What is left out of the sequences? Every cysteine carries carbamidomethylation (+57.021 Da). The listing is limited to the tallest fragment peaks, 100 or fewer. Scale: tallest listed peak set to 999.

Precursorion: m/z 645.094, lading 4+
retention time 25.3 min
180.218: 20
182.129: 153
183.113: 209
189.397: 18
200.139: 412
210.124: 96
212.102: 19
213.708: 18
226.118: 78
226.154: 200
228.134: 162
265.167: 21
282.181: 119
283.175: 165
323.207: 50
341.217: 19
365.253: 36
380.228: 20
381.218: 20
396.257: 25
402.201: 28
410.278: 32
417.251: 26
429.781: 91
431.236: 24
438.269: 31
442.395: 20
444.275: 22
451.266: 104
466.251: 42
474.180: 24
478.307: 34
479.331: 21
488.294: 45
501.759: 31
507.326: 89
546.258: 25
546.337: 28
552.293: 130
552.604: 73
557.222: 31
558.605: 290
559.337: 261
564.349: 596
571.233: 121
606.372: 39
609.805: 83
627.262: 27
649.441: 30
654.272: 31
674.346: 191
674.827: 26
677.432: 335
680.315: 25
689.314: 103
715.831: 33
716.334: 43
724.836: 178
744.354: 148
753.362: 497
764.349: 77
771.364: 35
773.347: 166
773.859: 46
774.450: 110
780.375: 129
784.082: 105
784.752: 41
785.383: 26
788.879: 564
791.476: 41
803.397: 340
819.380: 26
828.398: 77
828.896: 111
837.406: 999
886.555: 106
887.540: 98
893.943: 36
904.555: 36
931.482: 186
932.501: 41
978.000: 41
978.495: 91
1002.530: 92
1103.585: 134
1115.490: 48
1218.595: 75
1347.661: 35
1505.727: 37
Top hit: QVLGPKPALPAGTEDTAKEDAANRK, probability 99%
Modified residues: none
Calculated monoisotopic mass: 2576.3558 Da
Share of listed intensity explained: 70%
Cleavages seen: 17 of 24
Taxon: Homo sapiens
Observed mass: 2576.347 Da
Order not fixed by the main ion series: Q1-V2, G4-K6, P7-A8, G12-T13, N23-K25
Identified fragments: [(417.251, "y3+"), (488.294, "y4+"), (559.337, "y5+"), (674.346, "y6+"), (803.397, "y7+"), (402.201, "y7++"), (931.482, "y8+"), (466.251, "y8++"), (1002.530, "y9+"), (1103.585, "y10+"), (552.293, "y10++"), (1218.595, "y11+"), (609.805, "y11++"), (1347.661, "y12+"), (1505.727, "y14+"), (753.362, "y14++"), (788.879, "y15++"), (837.406, "y16++"), (558.605, "y16+++"), (893.943, "y17++"), (978.000, "y19++"), (784.082, "y23+++"), (228.134, "b2+"), (341.217, "b3+"), (791.476, "b8+"), (904.555, "b9+"), (785.383, "y7-H2O+"), (716.334, "y13-NH3++"), (744.354, "y14-H2O++"), (780.375, "y15-NH3++"), (828.398, "y16-H2O++"), (828.896, "y16-NH3++"), (210.124, "b2-H2O+"), (323.207, "b3-H2O+"), (380.228, "b4-H2O+"), (381.218, "b4-NH3+"), (774.450, "b8-NH3+"), (886.555, "b9-H2O+"), (887.540, "b9-NH3+"), (444.275, "b9-NH3++"), (200.139, "a2+"), (226.118, "int. PAG"), (226.154, "int. PK"), (282.181, "int. PAL"), (283.175, "int. GPK"), (396.257, "int. LGPK"), (410.278, "int. KPAL"), (507.326, "int. PKPAL"), (571.233, "int. PAGTED"), (978.495, "y19++ M+1")]

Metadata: Source organism: Homo sapiens. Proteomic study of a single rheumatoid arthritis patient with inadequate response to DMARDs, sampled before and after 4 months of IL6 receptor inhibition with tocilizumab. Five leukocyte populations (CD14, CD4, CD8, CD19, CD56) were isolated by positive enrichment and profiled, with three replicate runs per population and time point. Experimental condition: clinical group: rheumatoid arthritis; material: CD14+ monocytes; treatment: tocilizumab; time: 4 months; method: LC-MS/MS Q Exactive. How were the ions fragmented? By HCD.